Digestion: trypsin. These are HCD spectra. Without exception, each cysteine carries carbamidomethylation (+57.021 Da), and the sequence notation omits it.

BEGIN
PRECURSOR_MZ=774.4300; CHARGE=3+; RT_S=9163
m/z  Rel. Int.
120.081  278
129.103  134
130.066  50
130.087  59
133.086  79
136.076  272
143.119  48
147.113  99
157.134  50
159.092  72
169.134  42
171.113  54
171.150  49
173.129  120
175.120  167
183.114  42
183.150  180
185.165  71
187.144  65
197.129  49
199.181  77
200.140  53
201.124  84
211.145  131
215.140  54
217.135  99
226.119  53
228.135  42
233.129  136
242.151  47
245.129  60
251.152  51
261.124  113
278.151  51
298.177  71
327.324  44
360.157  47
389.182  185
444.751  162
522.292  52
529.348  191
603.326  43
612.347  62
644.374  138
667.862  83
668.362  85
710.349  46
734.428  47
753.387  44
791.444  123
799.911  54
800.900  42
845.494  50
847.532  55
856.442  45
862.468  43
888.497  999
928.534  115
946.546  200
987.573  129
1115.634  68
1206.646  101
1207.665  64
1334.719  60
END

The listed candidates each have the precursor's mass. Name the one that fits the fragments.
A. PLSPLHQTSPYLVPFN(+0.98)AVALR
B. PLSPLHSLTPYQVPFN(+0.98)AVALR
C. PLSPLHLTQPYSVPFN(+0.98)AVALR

Candidate B, PLSPLHSLTPYQVPFN(+0.98)AVALR. Totals of matched b and y ions: 11 for A, 16 for B and 11 for C.

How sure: 90%
Assigned peaks: immonium F at 120.081; immonium Y at 136.076; internal-AV-CO at 143.119; internal-VP-CO at 169.134; internal-AV at 171.113; internal-LS-CO at 173.129; y1 at 175.120; internal-LS-H2O at 183.114; a2 at 183.150; internal-LT-CO at 187.144; internal-VP at 197.129; internal-QV-CO at 200.140; internal-LS at 201.124; b2 at 211.145; internal-LT at 215.140; internal-PF-CO at 217.135; internal-QV at 228.135; internal-PY-CO at 233.129; internal-AVA at 242.151; internal-PF at 245.129; internal-LH at 251.152; internal-PY at 261.124; b3 at 298.177; internal-PFN(+0.98) at 360.157; internal-PYQ at 389.182; y8^2 at 444.751; b10^2 at 522.292; y5 at 529.348; y6 at 644.374; b12^2 at 667.862; b12^2+i at 668.362; y7 at 791.444; b8 at 845.494; y8 at 888.497; b9-H2O at 928.534; b9 at 946.546; y9 at 987.573; y10 at 1115.634; b11 at 1206.646; b12 at 1334.719